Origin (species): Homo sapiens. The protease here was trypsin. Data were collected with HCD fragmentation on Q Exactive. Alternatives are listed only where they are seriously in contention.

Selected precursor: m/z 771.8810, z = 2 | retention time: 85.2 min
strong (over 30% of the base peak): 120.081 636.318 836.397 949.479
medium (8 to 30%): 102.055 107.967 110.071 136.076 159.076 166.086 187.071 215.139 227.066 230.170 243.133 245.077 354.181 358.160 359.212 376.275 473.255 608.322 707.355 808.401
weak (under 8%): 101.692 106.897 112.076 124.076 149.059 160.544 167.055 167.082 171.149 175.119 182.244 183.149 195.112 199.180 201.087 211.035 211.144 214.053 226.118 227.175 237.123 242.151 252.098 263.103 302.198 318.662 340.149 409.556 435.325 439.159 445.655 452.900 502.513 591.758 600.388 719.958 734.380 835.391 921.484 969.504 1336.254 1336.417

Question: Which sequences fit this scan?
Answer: [TMT6plex]-ENYAELLEDAF
Probability: 0.99

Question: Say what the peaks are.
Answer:
836.397  b5
120.081  Imm-F
636.318  b3
949.479  b6
707.355  b4
102.055  Imm-E
166.086  y1
136.076  Imm-Y
243.133  internal-EL
215.139  internal-EL-CO
227.066  internal-ED-H2O
358.160  internal-LED
159.076  internal-DA-CO
230.170  tag ion
473.255  b2
608.322  a3
245.077  internal-ED
187.071  internal-DA
808.401  a5
359.212  b1
199.180  internal-LL-CO
227.175  internal-LL
201.087  internal-AE
921.484  a6
237.123  y2
340.149  internal-LED-H2O

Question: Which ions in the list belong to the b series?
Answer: b1, b2, b3, b4, b5 and b6.

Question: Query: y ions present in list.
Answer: y1 and y2.